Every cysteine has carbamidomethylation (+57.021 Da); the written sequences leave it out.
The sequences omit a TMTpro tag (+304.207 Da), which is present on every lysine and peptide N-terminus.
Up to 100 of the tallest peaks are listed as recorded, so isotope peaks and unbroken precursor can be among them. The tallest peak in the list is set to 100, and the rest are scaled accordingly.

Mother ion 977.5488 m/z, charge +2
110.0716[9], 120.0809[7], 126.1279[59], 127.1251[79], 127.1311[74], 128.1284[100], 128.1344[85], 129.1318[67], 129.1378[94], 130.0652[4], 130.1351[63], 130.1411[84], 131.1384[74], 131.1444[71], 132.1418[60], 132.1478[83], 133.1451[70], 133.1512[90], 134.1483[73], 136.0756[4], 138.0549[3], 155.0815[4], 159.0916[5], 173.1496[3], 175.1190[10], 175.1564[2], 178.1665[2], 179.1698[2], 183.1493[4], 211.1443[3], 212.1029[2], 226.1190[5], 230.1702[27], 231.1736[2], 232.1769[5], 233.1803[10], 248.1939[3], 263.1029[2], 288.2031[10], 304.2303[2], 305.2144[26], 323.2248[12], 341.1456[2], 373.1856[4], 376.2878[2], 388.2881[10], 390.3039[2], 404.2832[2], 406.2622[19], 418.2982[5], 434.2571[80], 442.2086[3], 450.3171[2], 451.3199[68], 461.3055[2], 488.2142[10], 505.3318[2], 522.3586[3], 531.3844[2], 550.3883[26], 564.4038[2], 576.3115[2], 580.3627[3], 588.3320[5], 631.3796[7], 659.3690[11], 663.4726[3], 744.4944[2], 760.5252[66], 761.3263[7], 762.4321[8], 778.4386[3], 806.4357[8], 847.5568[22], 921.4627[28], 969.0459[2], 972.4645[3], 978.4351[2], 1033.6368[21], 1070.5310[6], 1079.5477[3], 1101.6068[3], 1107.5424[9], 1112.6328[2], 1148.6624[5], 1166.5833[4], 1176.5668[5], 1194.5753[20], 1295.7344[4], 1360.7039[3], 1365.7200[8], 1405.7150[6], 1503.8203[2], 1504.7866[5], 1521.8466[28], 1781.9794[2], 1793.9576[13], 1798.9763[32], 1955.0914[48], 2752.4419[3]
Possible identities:
1. EPGAFDWSPIVK (99%)
Modified residues: only the fixed ones; Protein's organism: Python bivittatus; Order not shown by the fragments: P2-G3
Marked peaks:
| m/z | ion |
|---|---|
| 128.1284 | reporter ion |
| 129.1378 | reporter ion |
| 133.1512 | reporter ion |
| 128.1344 | reporter ion |
| 130.1411 | reporter ion |
| 132.1478 | reporter ion |
| 434.2571 | b1 |
| 127.1251 | reporter ion |
| 131.1384 | reporter ion |
| 127.1311 | reporter ion |
| 134.1483 | reporter ion |
| 131.1444 | reporter ion |
| 133.1451 | reporter ion |
| 451.3199 | y1 |
| 129.1318 | reporter ion |
| 760.5252 | y4 |
| 130.1351 | reporter ion |
| 132.1418 | reporter ion |
| 126.1279 | reporter ion |
| 921.4627 | b6 |
| 550.3883 | y2 |
| 305.2144 | whole tag |
| 847.5568 | y5 |
| 1033.6368 | y6 |
| 1194.5753 | b8 |
| 406.2622 | a1 |
| 659.3690 | b4 |
| 488.2142 | int. PGAFD |
| 1107.5424 | b7 |
| 806.4357 | b5 |
| 120.0809 | immonium F |
| 1176.5668 | b8-H2O |
| 588.3320 | b3 |
| 226.1190 | int. PGA |
| 1148.6624 | y7 |
| 159.0916 | immonium W |
| 183.1493 | int. PI-CO |
| 1166.5833 | a8 |
| 373.1856 | int. PGAF |
| 155.0815 | int. PG |
| 1295.7344 | y8 |
| 211.1443 | int. PI |
| 778.4386 | a5 |
| 1079.5477 | a7 |
| 663.4726 | y3 |
| 1503.8203 | y11-NH3 |
| 263.1029 | int. FD |
| 969.0459 | parent-NH3²⁺ |

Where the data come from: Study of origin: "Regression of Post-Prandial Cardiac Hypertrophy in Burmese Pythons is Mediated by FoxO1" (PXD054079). Origin (species): Python bivittatus. The study asks how post-prandial cardiac hypertrophy in Burmese pythons regresses during fasting after a meal. Python ventricular tissue from several feeding timepoints (2 pythons per timepoint, 2 preparations per ventricle) was profiled by TMT-based proteomics alongside transcriptomics, and FoxO1 function was tested in cultured cardiomyocytes treated with post-fed python plasma. Recorded for this sample: material: heart ventricle tissue; mixed: pooled feeding timepoints (TMT multiplex). The enzyme used for digestion was trypsin. Acquired on Q Exactive HF-X. Note that fragments of known charge are reported as if singly charged.